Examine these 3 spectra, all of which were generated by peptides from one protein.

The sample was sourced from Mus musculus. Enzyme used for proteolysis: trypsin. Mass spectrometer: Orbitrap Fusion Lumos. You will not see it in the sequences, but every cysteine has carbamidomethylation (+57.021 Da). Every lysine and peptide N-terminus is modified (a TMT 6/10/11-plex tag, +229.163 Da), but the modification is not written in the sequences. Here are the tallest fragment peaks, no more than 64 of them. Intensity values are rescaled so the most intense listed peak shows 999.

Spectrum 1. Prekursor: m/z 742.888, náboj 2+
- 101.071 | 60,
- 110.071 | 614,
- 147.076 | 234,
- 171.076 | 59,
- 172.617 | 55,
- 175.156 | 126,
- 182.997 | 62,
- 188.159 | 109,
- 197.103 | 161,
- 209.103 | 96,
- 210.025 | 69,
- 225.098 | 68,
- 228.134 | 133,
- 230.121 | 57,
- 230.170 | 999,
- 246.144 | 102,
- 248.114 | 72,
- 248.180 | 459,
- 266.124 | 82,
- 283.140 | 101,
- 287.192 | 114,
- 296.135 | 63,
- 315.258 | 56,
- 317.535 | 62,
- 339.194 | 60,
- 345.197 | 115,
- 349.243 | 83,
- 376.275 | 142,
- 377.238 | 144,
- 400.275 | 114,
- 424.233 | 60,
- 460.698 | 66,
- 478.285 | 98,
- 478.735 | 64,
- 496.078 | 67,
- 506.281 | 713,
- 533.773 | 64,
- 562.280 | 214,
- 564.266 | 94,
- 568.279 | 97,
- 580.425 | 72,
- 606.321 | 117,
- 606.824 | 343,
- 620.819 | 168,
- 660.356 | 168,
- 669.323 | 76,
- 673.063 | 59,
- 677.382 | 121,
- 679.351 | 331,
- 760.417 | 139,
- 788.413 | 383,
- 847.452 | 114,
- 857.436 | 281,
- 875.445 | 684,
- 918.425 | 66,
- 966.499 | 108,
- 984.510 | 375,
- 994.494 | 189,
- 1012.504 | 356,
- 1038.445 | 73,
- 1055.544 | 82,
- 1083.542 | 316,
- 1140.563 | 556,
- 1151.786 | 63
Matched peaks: imm Q at 101.071 | imm H at 110.071 | y1 at 147.076 | int(SH-CO) at 197.103 | int(HA) at 209.103 | int(SH) at 225.098 | y2-H2O at 228.134 | intact tag at 230.170 | y2 at 246.144 | int(HAG) at 266.124 | int(PGQ) at 283.140 | int(SHA) at 296.135 | a1 at 349.243 | b1 at 377.238 | a2 at 478.285 | b2 at 506.281 | b4 at 660.356 | y7-H2O at 679.351 | a5 at 760.417 | b5 at 788.413 | a6 at 847.452 | b6-H2O at 857.436 | b6 at 875.445 | a7 at 984.510 | b7-H2O at 994.494 | b7 at 1012.504 | a8 at 1055.544 | b8 at 1083.542 | b9 at 1140.563
Possible peptides:
1. FEPGQSHAGVVQ, probability 99%

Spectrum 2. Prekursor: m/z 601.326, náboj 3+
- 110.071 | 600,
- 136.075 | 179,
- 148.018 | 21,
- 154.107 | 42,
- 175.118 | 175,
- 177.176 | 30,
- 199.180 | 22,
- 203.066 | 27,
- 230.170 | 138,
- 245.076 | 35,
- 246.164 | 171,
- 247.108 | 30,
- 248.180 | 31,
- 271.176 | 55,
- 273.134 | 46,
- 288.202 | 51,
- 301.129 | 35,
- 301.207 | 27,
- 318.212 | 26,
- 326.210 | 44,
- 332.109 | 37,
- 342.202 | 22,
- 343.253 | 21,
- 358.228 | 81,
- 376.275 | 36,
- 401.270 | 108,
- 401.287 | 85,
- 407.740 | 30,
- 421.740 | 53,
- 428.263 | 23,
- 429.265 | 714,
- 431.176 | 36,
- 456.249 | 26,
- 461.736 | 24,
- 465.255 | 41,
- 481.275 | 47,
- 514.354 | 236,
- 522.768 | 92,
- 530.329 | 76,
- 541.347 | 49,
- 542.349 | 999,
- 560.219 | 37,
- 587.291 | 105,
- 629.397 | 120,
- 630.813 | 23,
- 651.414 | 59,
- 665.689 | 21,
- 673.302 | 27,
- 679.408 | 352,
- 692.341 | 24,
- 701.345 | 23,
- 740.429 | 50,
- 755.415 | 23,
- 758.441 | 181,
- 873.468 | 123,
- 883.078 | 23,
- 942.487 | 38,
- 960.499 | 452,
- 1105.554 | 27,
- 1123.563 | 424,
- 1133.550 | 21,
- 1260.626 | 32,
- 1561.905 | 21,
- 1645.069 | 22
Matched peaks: imm H at 110.071 | imm Y at 136.075 | y1 at 175.118 | int(SD) at 203.066 | intact tag at 230.170 | int(DE) at 245.076 | y2-NH3 at 271.176 | int(HY-CO) at 273.134 | y2 at 288.202 | int(HY) at 301.129 | b1 at 301.207 | int(SDE) at 332.109 | int(VEI) at 342.202 | b2 at 358.228 | a3 at 401.270 | y3 at 401.287 | b6++ at 421.740 | b3 at 429.265 | int(SDEV) at 431.176 | b7-H2O++ at 456.249 | b7++ at 465.255 | a4 at 514.354 | b8++ at 522.768 | y4 at 530.329 | b4 at 542.349 | b9++ at 587.291 | y5 at 629.397 | y10++ at 630.813 | a5 at 651.414 | b5 at 679.408 | b11-H2O++ at 692.341 | b11++ at 701.345 | y6-H2O at 740.429 | y6 at 758.441 | y7 at 873.468 | y8-H2O at 942.487 | y8 at 960.499 | y9-H2O at 1105.554 | y9 at 1123.563 | y10 at 1260.626
Possible peptides:
1. AGALHYSDEVEIIR, probability 99%

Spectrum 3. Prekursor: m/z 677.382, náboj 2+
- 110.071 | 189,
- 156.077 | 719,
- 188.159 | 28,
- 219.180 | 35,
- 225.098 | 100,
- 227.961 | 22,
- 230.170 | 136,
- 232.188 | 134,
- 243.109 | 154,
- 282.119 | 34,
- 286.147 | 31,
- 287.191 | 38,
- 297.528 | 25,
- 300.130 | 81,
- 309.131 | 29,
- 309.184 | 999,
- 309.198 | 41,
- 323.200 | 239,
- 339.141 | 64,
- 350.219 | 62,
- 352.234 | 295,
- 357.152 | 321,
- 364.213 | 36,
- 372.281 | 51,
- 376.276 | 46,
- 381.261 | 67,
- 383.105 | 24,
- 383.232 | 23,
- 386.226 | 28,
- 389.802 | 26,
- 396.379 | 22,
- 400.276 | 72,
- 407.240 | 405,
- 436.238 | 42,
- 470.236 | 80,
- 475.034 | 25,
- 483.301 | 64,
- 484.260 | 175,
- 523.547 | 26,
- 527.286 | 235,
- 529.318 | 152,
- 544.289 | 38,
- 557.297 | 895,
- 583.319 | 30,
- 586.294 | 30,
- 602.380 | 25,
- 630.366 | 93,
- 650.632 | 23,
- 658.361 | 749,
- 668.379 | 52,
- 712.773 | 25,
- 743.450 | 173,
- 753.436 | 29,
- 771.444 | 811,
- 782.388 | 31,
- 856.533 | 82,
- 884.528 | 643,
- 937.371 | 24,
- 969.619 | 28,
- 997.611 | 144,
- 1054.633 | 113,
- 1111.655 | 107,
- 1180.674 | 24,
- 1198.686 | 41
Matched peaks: imm H at 110.071 | y1 at 156.077 | y2-H2O at 225.098 | intact tag at 230.170 | y2 at 243.109 | y3-H2O at 282.119 | b1 at 287.191 | y3 at 300.130 | y4-H2O at 339.141 | y4 at 357.152 | a2 at 372.281 | b2 at 400.276 | y5 at 470.236 | b3 at 529.318 | y6 at 583.319 | a4 at 630.366 | b4 at 658.361 | precursor-H2O++ at 668.379 | a5 at 743.450 | b5-H2O at 753.436 | b5 at 771.444 | a6 at 856.533 | b6 at 884.528 | a7 at 969.619 | b7 at 997.611 | b8 at 1054.633 | b9 at 1111.655 | b10-H2O at 1180.674 | b10 at 1198.686
Possible peptides:
1. GLEELLIGGSH, probability 99%

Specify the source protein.
Collagen alpha-1(VI) chain (Col6a1, Q04857).

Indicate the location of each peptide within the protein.
AGALHYSDEVEIIR (87-100), GLEELLIGGSH (135-145), FEPGQSHAGVVQ (652-663).

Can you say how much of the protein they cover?
4% of the sequence (37 out of 1025 residues).